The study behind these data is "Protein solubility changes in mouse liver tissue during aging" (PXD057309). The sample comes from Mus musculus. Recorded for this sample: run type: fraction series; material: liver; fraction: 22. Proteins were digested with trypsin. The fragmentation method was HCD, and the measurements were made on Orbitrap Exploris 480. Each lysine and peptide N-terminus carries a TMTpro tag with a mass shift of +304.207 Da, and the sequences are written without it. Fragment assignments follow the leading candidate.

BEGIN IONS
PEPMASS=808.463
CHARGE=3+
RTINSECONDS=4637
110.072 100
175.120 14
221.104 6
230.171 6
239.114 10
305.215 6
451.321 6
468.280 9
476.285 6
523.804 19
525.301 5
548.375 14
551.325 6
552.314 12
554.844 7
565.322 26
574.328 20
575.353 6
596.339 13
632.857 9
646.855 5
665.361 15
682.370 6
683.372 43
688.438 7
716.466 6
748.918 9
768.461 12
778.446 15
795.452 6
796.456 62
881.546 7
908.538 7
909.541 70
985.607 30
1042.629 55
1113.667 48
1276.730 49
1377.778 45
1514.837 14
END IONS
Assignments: 175.12 y1 +R, 476.29 y4 +LST, 575.35 y5 +V, 688.44 y6 +L, 985.61 y9 +PSL, 1042.63 y10 +G, 1113.67 y11 +A, 1276.73 y12 +Y, 1377.78 y13 +T, 1514.84 y14 +H, 468.28 b1 +Y, 525.30 b2 +G, 596.34 b3 +A, 683.37 b4 +S, 796.46 b5 +L, 909.54 b6 +L, 523.80 b7 2+ +H, 574.33 b8 2+ +T, 748.92 y14-H2O 2+, 665.36 b4-H2O, 778.45 b5-H2O, 565.32 b8-H2O 2+, 646.86 b9-H2O 2+, 682.37 b10-H2O 2+, 768.46 a5, 881.55 a6, 221.10 int(HT-H2O), 239.11 int(HT), 110.07 imm(H), 305.22 tag ion
Peptide call: YGASLLHTYAGPSLLVLSTR (99%)
Explained intensity: 90%
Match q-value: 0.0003
Protein match: Unconventional myosin-XVIIIa (Myo18a, Q9JMH9)
Precursor neutral mass: 2422.367 Da